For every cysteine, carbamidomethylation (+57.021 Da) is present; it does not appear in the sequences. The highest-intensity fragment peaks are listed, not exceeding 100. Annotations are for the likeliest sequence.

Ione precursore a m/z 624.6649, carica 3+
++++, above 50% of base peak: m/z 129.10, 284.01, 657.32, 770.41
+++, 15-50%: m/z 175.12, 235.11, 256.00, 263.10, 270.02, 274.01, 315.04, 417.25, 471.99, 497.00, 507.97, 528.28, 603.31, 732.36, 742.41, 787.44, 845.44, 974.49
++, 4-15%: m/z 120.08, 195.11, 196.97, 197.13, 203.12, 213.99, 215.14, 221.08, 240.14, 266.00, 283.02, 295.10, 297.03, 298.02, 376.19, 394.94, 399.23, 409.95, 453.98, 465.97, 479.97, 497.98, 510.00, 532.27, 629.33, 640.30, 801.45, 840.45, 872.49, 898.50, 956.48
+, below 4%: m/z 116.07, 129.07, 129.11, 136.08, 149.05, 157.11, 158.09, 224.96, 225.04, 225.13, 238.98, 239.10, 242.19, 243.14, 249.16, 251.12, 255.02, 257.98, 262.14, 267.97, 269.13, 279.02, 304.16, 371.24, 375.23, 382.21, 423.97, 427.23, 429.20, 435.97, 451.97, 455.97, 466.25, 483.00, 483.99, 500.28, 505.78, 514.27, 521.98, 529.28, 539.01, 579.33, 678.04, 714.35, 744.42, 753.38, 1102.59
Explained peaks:
175.12 y1
304.16 y2
417.25 y3
532.27 y4
603.31 y5
732.36 y6
845.44 y7
974.49 y8
399.23 b3
528.28 b4
657.32 b5
770.41 b6
898.50 b7
514.27 b8 2+
157.11 y1-H2O
158.09 y1-NH3
714.35 y6-H2O
956.48 y8-H2O
269.13 b2-NH3
382.21 b3-NH3
640.30 b5-NH3
753.38 b6-NH3
129.11 a1
500.28 a4
629.33 a5
742.41 a6
429.20 int IEAD
Proposed peptides:
1. RELEELKEIEADLER (confidence 99%)
Modifications: none; Mass error: +4.9 ppm; Share of listed intensity explained: 39%; Source protein: Kinetochore protein Spc24 (SPC24, Q8NBT2); Position in protein: 106-120; Organism: Homo sapiens; Precursor neutral mass: 1870.973 Da; Order not fixed by the main ion series: R1-L3

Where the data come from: Sample organism: Homo sapiens. Spectra were acquired by HCD fragmentation.